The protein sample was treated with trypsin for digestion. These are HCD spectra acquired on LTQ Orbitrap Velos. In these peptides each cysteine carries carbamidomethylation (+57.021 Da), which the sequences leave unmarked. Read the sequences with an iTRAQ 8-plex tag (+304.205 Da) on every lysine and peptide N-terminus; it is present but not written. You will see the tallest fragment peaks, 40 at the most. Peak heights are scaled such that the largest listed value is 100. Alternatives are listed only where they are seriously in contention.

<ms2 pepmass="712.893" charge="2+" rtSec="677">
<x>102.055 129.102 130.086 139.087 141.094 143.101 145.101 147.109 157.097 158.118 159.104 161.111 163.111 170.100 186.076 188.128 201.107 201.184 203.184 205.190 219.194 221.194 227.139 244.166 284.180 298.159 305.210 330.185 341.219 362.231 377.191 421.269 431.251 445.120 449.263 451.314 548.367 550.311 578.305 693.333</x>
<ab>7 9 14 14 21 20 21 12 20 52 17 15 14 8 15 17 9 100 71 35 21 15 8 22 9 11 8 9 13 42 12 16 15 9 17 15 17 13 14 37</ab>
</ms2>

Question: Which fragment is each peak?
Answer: 451.314 y1 +K, 548.367 y2 +P, 362.231 b1 +G, 449.263 b2 +S, 578.305 b3 +E, 693.333 b4 +D, 431.251 b2-H2O, 421.269 a2, 550.311 a3, 102.055 Imm-E, 305.210 whole tag

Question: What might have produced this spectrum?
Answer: GSEDSPPK
Posterior probability: 0.99
Other possibilities: none in contention

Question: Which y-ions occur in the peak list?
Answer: y1 and y2.

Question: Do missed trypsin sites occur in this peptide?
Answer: Missed sites: 0.

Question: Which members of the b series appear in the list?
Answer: b1, b2, b3 and b4.

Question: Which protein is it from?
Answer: Phosphatidylserine synthase 1 (Ptdss1, Q5PQL5, Rattus norvegicus), residues 438 to 445.